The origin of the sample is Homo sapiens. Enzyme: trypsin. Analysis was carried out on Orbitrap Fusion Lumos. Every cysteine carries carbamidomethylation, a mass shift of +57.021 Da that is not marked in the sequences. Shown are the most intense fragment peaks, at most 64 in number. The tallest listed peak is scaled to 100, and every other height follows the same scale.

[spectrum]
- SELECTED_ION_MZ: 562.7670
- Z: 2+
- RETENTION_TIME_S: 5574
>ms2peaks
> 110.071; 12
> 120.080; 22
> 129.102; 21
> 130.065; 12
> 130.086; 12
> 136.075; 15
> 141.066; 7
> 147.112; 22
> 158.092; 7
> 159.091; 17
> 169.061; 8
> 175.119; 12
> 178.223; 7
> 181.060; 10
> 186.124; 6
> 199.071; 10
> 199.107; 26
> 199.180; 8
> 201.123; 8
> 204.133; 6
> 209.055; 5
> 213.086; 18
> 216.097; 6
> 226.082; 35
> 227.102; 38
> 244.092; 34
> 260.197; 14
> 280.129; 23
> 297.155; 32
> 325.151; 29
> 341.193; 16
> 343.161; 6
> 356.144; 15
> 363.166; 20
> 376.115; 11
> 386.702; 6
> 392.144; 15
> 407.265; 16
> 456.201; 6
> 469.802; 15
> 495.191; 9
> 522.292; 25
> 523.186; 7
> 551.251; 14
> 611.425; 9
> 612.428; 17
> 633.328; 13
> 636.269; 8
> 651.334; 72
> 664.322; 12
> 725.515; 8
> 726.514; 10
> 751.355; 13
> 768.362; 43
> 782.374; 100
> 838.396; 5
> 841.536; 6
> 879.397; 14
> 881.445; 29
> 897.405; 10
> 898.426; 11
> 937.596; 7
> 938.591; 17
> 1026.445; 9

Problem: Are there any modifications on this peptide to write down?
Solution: Modifications to report: none.

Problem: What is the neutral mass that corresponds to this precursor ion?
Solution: 1123.519 Da, from (m/z − 1.00728) × 2.

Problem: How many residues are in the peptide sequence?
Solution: It has 9 residues.

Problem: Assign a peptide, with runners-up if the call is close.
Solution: ENVMEDFLK
Match probability: 99%

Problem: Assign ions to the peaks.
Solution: 120.080 -> imm F | 129.102 -> y1-H2O | 130.086 -> y1-NH3 | 147.112 -> y1 | 216.097 -> a2 | 226.082 -> b2-H2O | 244.092 -> b2 | 260.197 -> y2 | 325.151 -> b3-H2O | 343.161 -> b3 | 376.115 -> internal-MED | 392.144 -> internal-EDF | 407.265 -> y3 | 522.292 -> y4 | 523.186 -> internal-MEDF | 633.328 -> y5-H2O | 651.334 -> y5 | 782.374 -> y6 | 881.445 -> y7